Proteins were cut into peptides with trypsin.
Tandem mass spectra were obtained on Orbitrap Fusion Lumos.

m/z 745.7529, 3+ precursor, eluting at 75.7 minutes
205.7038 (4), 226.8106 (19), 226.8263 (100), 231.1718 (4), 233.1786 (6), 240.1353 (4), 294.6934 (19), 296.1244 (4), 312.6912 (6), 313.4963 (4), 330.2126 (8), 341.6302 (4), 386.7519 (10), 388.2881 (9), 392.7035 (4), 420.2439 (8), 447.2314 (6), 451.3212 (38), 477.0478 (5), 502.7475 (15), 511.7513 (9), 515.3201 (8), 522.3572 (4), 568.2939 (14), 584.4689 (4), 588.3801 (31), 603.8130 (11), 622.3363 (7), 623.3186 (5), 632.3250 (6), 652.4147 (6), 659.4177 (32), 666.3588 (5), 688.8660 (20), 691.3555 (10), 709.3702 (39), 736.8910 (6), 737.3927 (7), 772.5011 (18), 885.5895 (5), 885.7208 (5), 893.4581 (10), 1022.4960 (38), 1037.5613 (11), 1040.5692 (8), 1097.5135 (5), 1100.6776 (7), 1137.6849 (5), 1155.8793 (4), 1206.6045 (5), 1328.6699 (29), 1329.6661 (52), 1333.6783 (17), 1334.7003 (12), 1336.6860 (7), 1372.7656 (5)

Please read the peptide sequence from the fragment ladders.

Precursor: m/z 745.7529; charge: 3+; neutral mass: 2234.237 Da.

y series, read from the C-terminus, beginning at water plus a proton (19.018):
y1 451.3212: +432.3034 = K(+304.21)
y2 588.3801: +137.0589 = H
y3 659.4177: +71.0376 = A
y4 772.5011: +113.0834 = L/I
y5 885.5895: +113.0884 = L/I
y(n) 1100.6776: +215.0881 = a mass that would fit N + T, or Q + S
Final y -> MH+: 1134.57 = a stretch of undetermined residues

The b ladder begins at 1.007 (a proton) and is read from the N-terminus:
b1 420.2439: +419.2366 = D with the terminal +304.21
b3 622.3363: +202.0924 = a mass that would fit A + M, or T + T
b4 709.3702: +87.0339 = S
b6 893.4581: +184.0879 = a mass that would fit P + S
b7 1022.4960: +129.0379 = E

From b 1022.4960, y 1100.6776 and the neutral mass: 113.08 = L/I

Putting the steps together: (tmtpro)-D[202.0924 Da]S[184.0879 Da]EL[215.0881 Da]LLAHK(tmtpro). This is not a full sequence. Any L could be I.

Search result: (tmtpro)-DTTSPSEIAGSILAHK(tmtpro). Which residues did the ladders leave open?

202.0924: TT, 202.095 by calculation
184.0879: PS, 184.085 by calculation
215.0881: AGS, 215.091 by calculation
The whole peptide comes to 2234.240 Da, against 2234.237 measured.

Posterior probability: 0.99
Fragment assignments:
451.32  y1+
588.38  y2+
294.69  y2++
659.42  y3+
330.21  y3++
772.50  y4+
386.75  y4++
885.59  y5+
515.32  y7++
1100.68  y8+
420.24  b1+
622.34  b3+
709.37  b4+
893.46  b6+
1022.50  b7+
691.36  b4-H2O+